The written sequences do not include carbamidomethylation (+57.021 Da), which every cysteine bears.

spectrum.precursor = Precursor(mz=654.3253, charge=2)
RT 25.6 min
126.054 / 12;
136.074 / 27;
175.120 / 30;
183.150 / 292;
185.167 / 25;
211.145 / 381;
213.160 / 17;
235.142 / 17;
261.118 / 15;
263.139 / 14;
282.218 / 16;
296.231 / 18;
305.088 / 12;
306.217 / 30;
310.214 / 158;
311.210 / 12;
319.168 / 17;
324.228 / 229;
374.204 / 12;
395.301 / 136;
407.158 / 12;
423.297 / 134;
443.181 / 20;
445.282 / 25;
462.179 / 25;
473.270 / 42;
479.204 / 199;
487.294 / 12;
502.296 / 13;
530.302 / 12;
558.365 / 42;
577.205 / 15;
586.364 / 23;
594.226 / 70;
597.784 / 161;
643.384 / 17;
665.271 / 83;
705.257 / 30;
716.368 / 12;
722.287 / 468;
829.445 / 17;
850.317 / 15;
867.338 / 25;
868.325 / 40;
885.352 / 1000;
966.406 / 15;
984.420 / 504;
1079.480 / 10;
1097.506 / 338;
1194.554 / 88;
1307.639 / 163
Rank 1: LPLVYGADCGSR (prob. 0.99)
Modified residues: only the fixed ones
Chemical formula: C56H90N16O18S
Precursor error: +1.6 ppm
Explained intensity: 96%
Source protein: Subtilisin-like protease SBT1.4 (LOC101496818, A0A1S2YVA7)
Protein's organism: Cicer arietinum
Assignments: [(885.35, "y8"), (984.42, "y9"), (722.29, "y7"), (211.15, "b2"), (1097.51, "y10"), (183.15, "a2"), (324.23, "b3"), (479.20, "y4"), (1307.64, "parent"), (597.78, "y11²⁺"), (310.21, "internal PLV"), (395.30, "a4"), (423.30, "b4"), (1194.55, "y11"), (665.27, "y6"), (594.23, "y5"), (558.37, "a5"), (868.33, "y8-NH3"), (175.12, "y1"), (306.22, "b3-H2O"), (705.26, "y7-NH3"), (136.07, "imm Y"), (867.34, "y8-H2O"), (185.17, "internal LV-CO"), (462.18, "y4-NH3"), (586.36, "b5"), (443.18, "y8²⁺"), (296.23, "a3"), (213.16, "internal LV"), (319.17, "y3"), (643.38, "b6"), (829.45, "b8"), (577.21, "y5-NH3"), (966.41, "y9-H2O"), (263.14, "internal VY"), (407.16, "internal YGAD"), (530.30, "internal PLVYG"), (1079.48, "y10-H2O")]

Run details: Sample origin: Cicer arietinum. The sample was digested using trypsin. Instrument used: TripleTOF 6600.